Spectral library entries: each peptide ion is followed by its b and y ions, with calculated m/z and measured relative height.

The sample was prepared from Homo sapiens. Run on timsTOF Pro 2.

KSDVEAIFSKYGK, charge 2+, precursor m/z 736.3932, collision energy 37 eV
204.134/1.000 y2; 331.161/0.377 b3; 367.198/0.102 y3; 430.230/0.500 b4; 495.293/0.265 y4; 559.272/0.224 b5
582.325/0.306 y5; 630.309/0.694 b6; 729.393/0.796 y6; 743.393/0.265 b7; 842.477/0.112 y7; 890.462/0.265 b8
913.514/0.143 y8; 977.494/0.316 b9; 1042.557/0.459 y9; 1105.589/0.500 b10; 1141.625/0.459 y10; 1256.652/0.449 y11
1325.674/0.102 b12; 1343.684/0.582 y12

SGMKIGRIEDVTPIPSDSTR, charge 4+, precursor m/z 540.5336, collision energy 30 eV
331.659/0.340 y6++; 363.199/0.755 y3; 404.196/0.170 b4; 436.727/0.177 y8++; 478.226/1.000 y4; 486.768/0.524 b9++
517.280/0.170 b5; 536.785/0.592 y10++; 544.282/0.803 b10++; 565.258/0.156 y5; 574.302/0.476 b6; 593.816/0.354 b11++
594.299/0.075 y11++; 644.340/0.170 b12++; 662.310/0.687 y6; 692.866/0.354 b13++; 749.408/0.299 b14++; 878.465/0.238 y16++
1087.556/0.068 b10; 1186.625/0.156 b11

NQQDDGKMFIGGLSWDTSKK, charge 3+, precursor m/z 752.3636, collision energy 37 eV
243.109/1.000 b2; 362.240/0.592 y3; 371.167/0.602 b3; 393.672/0.877 b7++; 426.217/0.255 y7++; 459.193/0.745 b8++
463.287/0.398 y4; 482.759/0.388 y8++; 486.194/0.275 b4; 511.269/0.500 y9++; 539.780/0.561 y10++; 578.314/0.214 y5
646.290/0.510 b12++; 658.243/0.367 b6; 746.348/0.122 b14++; 764.394/0.102 y6; 786.338/0.102 b7; 799.424/0.286 y14++
827.935/0.214 y15++; 851.426/0.796 y7; 885.448/0.235 y16++; 917.378/0.102 b8; 942.962/0.347 y17++; 964.510/0.112 y8
1006.991/0.224 y18++; 1021.531/0.398 y9; 1064.447/0.245 b9; 1078.553/0.428 y10; 1191.637/0.286 y11; 1291.574/0.112 b12
1338.705/0.714 y12; 1469.746/0.102 y13; 1491.690/0.531 b14

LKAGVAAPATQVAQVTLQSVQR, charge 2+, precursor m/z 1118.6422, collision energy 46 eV
611.388/0.750 b7; 617.337/0.357 y5; 730.421/1.000 y6; 1107.652/0.893 b12; 1306.748/0.464 b14; 1405.816/0.393 b15
1625.897/0.393 y15; 1696.934/0.357 y16

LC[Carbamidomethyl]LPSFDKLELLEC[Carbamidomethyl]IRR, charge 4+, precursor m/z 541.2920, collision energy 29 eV
274.122/0.346 b2; 367.192/0.346 y5++; 387.206/0.487 b3; 423.734/0.461 y6++; 444.304/0.321 y3; 480.276/0.333 y7++
544.798/0.795 y8++; 601.340/0.539 y9++; 604.335/0.295 y4; 665.387/0.141 y10++; 722.901/0.526 y11++; 733.377/0.397 y5
796.435/0.385 y12++; 839.951/1.000 y13++; 846.461/0.128 y6; 888.477/0.680 y14++; 916.470/0.128 b15++; 959.545/0.141 y7

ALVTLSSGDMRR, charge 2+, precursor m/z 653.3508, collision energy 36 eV
284.197/0.658 b3; 385.245/0.631 b4; 462.261/0.290 y3; 634.309/1.000 y5; 672.393/0.526 b7; 721.341/0.290 y6
808.373/0.895 y7; 1022.505/0.290 y9

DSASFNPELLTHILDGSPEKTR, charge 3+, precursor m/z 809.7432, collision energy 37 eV
274.103/0.701 b3; 361.135/1.000 b4; 508.204/0.379 b5; 622.247/0.253 b6; 630.357/0.276 y5; 677.360/0.299 y12++
719.299/0.333 b7; 774.410/0.368 y7; 790.444/0.471 y14++; 854.965/0.126 y15++; 889.437/0.287 y8; 903.491/0.667 y16++
960.513/0.460 y17++; 1002.521/0.575 y9; 1034.047/0.552 y18++; 1077.563/0.264 y19++; 1113.082/0.115 y20++; 1115.605/0.563 y10
1175.558/0.115 b11; 1252.664/0.517 y11; 1353.712/0.322 y12; 1579.880/0.115 y14

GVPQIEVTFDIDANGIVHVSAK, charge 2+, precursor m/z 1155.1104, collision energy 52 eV
254.150/0.638 b3; 305.182/1.000 y3; 382.208/0.233 b4; 404.250/0.379 y4; 495.293/0.086 b5; 541.309/0.086 y5
624.335/0.095 b6; 640.378/0.319 y6; 723.404/0.371 b7; 810.483/0.086 y8; 824.451/0.388 b8; 924.526/0.569 y9
1223.674/0.388 y12; 1338.701/0.086 y13; 1485.770/0.086 y14; 1586.817/0.121 y15

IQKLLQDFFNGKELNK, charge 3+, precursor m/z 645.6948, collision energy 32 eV
242.150/0.378 b2; 261.156/0.402 y2; 370.245/0.890 b3; 374.240/0.256 y3; 420.253/0.244 b7++; 483.329/0.671 b4
493.787/0.476 b8++; 503.282/1.000 y4; 548.793/0.841 y9++; 606.306/0.305 y10++; 624.343/0.281 b10++; 631.377/0.134 y5
670.336/0.659 y11++; 688.399/0.342 y6; 724.472/0.122 b6; 726.878/0.500 y12++; 783.420/0.476 y13++; 802.442/0.159 y7
839.499/0.500 b7; 847.467/0.841 y14++; 894.986/0.488 b15++; 911.497/0.500 y15++; 949.510/0.610 y8; 986.567/0.634 b8
1211.605/0.451 y10; 1339.664/0.500 y11

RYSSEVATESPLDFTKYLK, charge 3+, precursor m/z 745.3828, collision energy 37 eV
361.677/0.320 b6++; 397.196/1.000 b7++; 447.719/0.210 b8++; 494.236/0.110 b4; 555.757/0.130 b10++; 562.821/0.450 y9++
604.283/0.230 b11++; 606.337/0.390 y10++; 623.278/0.970 b5; 652.403/0.330 y5; 722.347/0.940 b6; 793.384/0.110 b7
799.471/0.410 y6; 806.435/0.210 y14++; 894.432/0.410 b8; 914.498/0.390 y7; 987.976/0.770 b17++; 1023.474/0.850 b9
1027.582/0.460 y8; 1110.506/0.470 b10; 1124.635/0.510 y9; 1211.667/0.320 y10; 1435.670/0.270 b13; 1441.757/0.460 y12
1582.738/0.100 b14

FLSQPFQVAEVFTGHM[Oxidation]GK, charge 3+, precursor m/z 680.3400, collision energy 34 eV
204.134/0.296 y2; 261.160/0.710 b2; 323.652/0.296 y6++; 348.192/0.142 b3; 351.170/0.599 y3; 397.187/0.148 y7++
446.721/0.222 y8++; 476.250/0.259 b4; 488.229/0.636 y4; 511.242/0.426 y9++; 545.250/0.580 y5; 546.761/0.376 y10++
573.303/0.142 b5; 596.295/0.161 y11++; 646.298/0.537 y6; 660.324/0.315 y12++; 720.372/0.136 b6; 733.858/0.444 y13++
782.385/1.000 y14++; 793.366/0.309 y7; 846.414/0.167 y15++; 848.430/0.265 b7; 889.930/0.512 y16++; 892.435/0.136 y8
946.472/0.358 y17++; 946.954/0.130 b17++; 947.499/0.235 b8; 1021.477/0.290 y9; 1092.514/0.654 y10; 1147.578/0.062 b10
1191.583/0.389 y11; 1319.641/0.074 y12; 1466.710/0.259 y13; 1563.762/0.062 y14

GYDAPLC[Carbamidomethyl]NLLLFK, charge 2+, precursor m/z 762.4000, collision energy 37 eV
221.092/0.913 b2; 294.181/0.638 y2; 336.119/1.000 b3; 407.156/0.300 b4; 407.265/0.425 y3; 520.349/0.538 y4
617.293/0.913 b6; 633.433/0.300 y5; 747.476/0.162 y6; 907.507/0.688 y7; 1004.451/0.475 b9; 1020.591/0.250 y8
1117.535/0.275 b10; 1117.644/0.575 y9; 1188.681/0.262 y10; 1303.708/0.337 y11